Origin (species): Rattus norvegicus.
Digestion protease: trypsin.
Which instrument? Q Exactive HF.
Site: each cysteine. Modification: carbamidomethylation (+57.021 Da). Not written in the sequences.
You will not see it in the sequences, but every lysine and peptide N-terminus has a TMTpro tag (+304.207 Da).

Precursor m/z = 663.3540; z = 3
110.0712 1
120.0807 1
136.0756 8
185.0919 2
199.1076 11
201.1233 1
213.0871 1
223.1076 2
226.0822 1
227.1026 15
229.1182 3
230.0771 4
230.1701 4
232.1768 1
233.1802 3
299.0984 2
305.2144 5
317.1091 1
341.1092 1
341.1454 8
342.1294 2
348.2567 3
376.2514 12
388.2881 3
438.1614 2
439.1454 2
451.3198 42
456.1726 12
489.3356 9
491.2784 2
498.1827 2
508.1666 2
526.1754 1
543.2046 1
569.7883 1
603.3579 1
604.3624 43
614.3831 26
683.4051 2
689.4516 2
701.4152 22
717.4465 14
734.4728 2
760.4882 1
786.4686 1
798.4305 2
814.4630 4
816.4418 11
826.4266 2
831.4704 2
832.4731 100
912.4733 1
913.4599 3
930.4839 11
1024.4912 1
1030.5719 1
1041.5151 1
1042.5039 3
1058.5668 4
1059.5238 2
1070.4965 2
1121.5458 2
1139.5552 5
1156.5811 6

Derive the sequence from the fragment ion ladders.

For precursor m/z 663.3540 and charge 3+: neutral mass 1987.040 Da.

With water plus a proton (19.018) as the starting point, the y ladder from the C-terminus reads:
y1 451.3198: +432.3020 = K(+304.21)
y2 614.3831: +163.0633 = Y
y3 701.4152: +87.0321 = S
y4 816.4418: +115.0266 = D
y5 930.4839: +114.0421 = N
y6 1059.5238: +129.0399 = E
y7 1156.5811: +97.0573 = P
Remaining mass between the last y ion and MH+: 831.47 = a gap, not read here

b ladder from the N-terminus, baseline proton = 1.007:
b1 376.2514: +375.2441 = A with the terminal +304.21
b2 489.3356: +113.0842 = L/I
b3 604.3624: +115.0268 = D
b4 717.4465: +113.0841 = L/I
b5 832.4731: +115.0266 = D
b7 1058.5668: +226.0937 = maybe E + P; order not shown

We match the spectrum to ALDLDPENDSYK, calculated mass 1987.040 Da. The mass differences alone cannot distinguish L from I.

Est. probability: 99%
Fragment matches: {"immonium Y": 136.0756, "internal DP-CO": 185.0919, "internal PE-CO": 199.1076, "internal LD-CO": 201.1233, "internal DP": 213.0871, "internal PE": 227.1026, "internal LD": 229.1182, "internal ND": 230.0771, "internal NDS-H2O": 299.0984, "tag ion": 305.2144, "internal NDS": 317.1091, "internal PEN": 341.1454, "internal DPE": 342.1294, "a1+": 348.2567, "b1+": 376.2514, "y1+": 451.3198, "internal DPEN": 456.1726, "b2+": 489.3356, "internal PENDS": 543.2046, "y7-H2O++": 569.7883, "b3+": 604.3624, "y2+": 614.3831, "y3-H2O+": 683.4051, "a4+": 689.4516, "y3+": 701.4152, "b4+": 717.4465, "y4-H2O+": 798.4305, "b5-H2O+": 814.4630, "y4+": 816.4418, "b5+": 832.4731, "y5-H2O+": 912.4733, "y5-NH3+": 913.4599, "y5+": 930.4839, "a7+": 1030.5719, "y6-H2O+": 1041.5151, "y6-NH3+": 1042.5039, "b7+": 1058.5668, "y6+": 1059.5238, "y7-NH3+": 1139.5552, "y7+": 1156.5811}